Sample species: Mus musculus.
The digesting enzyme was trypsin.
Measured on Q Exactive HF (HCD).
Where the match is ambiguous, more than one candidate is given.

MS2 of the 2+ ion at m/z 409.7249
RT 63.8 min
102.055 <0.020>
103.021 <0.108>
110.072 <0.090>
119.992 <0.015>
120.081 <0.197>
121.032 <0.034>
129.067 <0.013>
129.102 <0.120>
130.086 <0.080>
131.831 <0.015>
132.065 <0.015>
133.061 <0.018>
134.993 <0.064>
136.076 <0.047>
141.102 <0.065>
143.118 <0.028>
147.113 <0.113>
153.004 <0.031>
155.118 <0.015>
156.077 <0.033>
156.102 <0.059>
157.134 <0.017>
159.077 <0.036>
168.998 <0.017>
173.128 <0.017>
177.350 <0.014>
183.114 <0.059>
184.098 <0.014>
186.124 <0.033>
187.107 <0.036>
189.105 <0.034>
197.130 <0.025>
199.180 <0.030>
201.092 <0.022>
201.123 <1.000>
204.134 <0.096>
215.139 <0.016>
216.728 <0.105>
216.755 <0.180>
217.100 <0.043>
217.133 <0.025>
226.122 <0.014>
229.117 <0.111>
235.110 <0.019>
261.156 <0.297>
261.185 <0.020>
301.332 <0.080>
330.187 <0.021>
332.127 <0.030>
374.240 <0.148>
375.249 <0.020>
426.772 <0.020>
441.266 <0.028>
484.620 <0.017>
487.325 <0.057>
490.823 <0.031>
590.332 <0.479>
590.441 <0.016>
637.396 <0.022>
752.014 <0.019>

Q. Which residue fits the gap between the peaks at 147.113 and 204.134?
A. Taking the difference yields 57.021, in agreement with glycine (G), residue mass 57.021.

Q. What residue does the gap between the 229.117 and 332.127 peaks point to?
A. It works out to 103.010, which fits cysteine (C) (residue mass 103.009).

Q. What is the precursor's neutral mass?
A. 817.435 Da. Working: subtract the proton mass 1.00728 from the m/z, then multiply by 2.

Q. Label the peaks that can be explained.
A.
147.113 y1+
204.134 y2+
261.156 y3+
374.240 y4+
487.325 y5+
590.332 y6+
229.117 b2+
332.127 b3+
129.102 y1-H2O+
130.086 y1-NH3+
186.124 y2-H2O+
187.107 y2-NH3+
201.123 a2+
189.105 int IC-CO
217.100 int IC

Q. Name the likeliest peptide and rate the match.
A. DICLIGGK (high)

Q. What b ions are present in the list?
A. b2 and b3.

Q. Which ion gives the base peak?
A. m/z: 201.123 | Ion: a2+ | Description: the first 2 residues (DI), charge 1+, minus CO